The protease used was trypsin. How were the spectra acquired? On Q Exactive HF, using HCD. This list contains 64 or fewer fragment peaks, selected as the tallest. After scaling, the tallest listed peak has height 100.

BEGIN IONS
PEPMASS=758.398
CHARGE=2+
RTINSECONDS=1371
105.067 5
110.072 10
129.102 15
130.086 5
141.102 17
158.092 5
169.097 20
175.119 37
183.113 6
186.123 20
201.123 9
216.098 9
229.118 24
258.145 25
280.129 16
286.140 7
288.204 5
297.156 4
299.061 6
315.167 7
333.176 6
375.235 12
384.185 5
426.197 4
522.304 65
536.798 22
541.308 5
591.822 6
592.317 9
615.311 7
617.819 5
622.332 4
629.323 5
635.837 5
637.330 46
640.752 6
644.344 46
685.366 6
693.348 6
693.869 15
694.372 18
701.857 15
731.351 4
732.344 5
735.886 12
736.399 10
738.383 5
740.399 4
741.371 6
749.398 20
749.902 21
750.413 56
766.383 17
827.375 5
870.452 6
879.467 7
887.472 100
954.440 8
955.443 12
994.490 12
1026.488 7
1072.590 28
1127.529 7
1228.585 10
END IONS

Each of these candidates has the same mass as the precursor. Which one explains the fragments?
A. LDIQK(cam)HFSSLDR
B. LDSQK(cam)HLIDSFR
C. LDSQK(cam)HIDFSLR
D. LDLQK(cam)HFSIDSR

The answer is C.

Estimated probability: 0.90
Labelled peaks:
mz,ion
110.072,H immonium
158.092,y1-NH3
175.119,y1
201.123,a2
216.098,int. SQ
229.118,b2
288.204,y2
375.235,y3
426.197,b4-H2O
522.304,y4
536.798,y8++
591.822,y9-H2O++
592.317,y9-NH3++
629.323,b5
637.330,y5
644.344,y10++
693.348,y11-NH3++
701.857,y11++
749.398,precursor-H2O++
749.902,precursor-H2O++ isotope
750.413,y6
766.383,b6
870.452,y7-NH3
879.467,b7
887.472,y7
994.490,b8
1072.590,y8
1228.585,b10